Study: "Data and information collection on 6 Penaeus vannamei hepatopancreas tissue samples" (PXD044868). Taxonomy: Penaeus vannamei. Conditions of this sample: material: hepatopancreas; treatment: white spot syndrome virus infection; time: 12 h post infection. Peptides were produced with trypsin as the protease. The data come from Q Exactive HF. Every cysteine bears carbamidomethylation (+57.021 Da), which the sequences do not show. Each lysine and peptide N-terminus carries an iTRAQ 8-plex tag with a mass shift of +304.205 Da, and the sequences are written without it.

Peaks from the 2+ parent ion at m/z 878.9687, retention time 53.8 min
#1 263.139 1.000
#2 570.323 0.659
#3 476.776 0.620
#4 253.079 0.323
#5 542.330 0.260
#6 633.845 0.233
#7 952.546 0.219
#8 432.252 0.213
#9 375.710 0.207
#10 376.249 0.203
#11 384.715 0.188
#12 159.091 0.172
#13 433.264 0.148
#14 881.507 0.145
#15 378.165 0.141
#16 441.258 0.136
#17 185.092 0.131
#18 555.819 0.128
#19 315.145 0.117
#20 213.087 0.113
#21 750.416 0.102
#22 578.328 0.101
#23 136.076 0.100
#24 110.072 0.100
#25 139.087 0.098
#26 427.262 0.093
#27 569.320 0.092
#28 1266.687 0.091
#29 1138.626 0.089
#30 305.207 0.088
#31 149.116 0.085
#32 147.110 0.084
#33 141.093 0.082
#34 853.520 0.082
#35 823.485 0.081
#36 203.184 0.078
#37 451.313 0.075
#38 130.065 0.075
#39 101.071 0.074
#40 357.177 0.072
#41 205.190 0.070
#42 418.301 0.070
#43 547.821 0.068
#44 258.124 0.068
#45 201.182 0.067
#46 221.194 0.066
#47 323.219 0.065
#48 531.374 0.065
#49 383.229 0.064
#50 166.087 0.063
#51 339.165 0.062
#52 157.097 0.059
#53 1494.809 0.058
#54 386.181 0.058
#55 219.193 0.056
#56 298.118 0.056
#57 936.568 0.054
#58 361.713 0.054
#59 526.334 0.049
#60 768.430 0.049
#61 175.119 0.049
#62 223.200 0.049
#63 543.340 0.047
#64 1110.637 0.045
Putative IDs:
1. AGHPTIAWQIDPF	high, 99%
Molecular formula: C76[13C]7H121N20[15N]O21
Calculated monoisotopic mass: 1755.9251 Da
Matched intensity: 65%
Backbone bonds with an ion: 11 of 12
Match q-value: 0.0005
Organism: Penaeus vannamei
Stretches of unproven order: P4-T5
Peak annotations:
101.071 Q immonium
110.072 H immonium
159.091 W immonium
166.087 y1
185.092 internal DP-CO
213.087 internal DP
258.124 internal AW
263.139 y2
315.145 internal WQ
357.177 internal QID
376.249 b1
378.165 y3
383.229 internal PTIA
386.181 internal AWQ
432.252 b6-H2O++
433.264 b2
441.258 b6++
476.776 b7++
542.330 a3
570.323 b3
633.845 b9++
750.416 b5-H2O
768.430 b5
853.520 a6
881.507 b6
952.546 b7
1110.637 a8
1138.626 b8
1266.687 b9
1494.809 b11